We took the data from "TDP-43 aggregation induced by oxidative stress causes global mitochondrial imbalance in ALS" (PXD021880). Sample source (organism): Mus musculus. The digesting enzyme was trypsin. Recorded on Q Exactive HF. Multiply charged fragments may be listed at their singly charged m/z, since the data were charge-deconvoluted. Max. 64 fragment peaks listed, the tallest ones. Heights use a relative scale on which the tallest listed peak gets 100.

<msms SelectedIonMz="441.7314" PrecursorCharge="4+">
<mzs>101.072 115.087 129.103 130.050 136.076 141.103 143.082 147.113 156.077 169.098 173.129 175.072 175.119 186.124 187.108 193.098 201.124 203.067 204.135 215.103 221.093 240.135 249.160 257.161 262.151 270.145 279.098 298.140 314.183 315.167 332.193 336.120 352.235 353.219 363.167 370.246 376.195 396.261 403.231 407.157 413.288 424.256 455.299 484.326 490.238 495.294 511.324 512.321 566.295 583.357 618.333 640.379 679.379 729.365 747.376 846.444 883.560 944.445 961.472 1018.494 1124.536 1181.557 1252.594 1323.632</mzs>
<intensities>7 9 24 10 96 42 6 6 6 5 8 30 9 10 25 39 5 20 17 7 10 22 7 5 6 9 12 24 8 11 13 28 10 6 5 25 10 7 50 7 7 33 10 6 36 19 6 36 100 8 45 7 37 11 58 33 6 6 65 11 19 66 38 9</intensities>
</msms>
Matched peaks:
175.12,y1 +R
262.15,y2 +S
376.20,y3 +N
490.24,y4 +N
618.33,y5 +K
747.38,y6 +E
846.44,y7 +V
961.47,y8 +D
1124.54,y9 +Y
1181.56,y10 +G
1252.59,y11 +A
1323.63,y12 +A
186.12,b1 +(cam)-K
257.16,b2 +A
370.25,b3 +L
512.32,b5 +AA
583.36,b6 +A
640.38,b7 +G
729.37,y6-H2O
944.45,y8-NH3
240.14,b2-NH3
352.24,b3-H2O
353.22,b3-NH3
424.26,b4-NH3
495.29,b5-NH3
484.33,a5
115.09,int(AA-CO)
143.08,int(AA)
187.11,int(DV-CO)
193.10,int(GY-CO)
215.10,int(DV)
221.09,int(GY)
279.10,int(YD)
336.12,int(GYD)
363.17,int(AAGY)
407.16,int(AGYD)
136.08,Imm-Y
Top candidate: (cam)-KALAAAGYDVEKNNSR (75%) or K(cam)ALAAAGYDVEKNNSR (15%)
Too few site-determining ions to place the modification firmly.
Observed mass: 1762.896 Da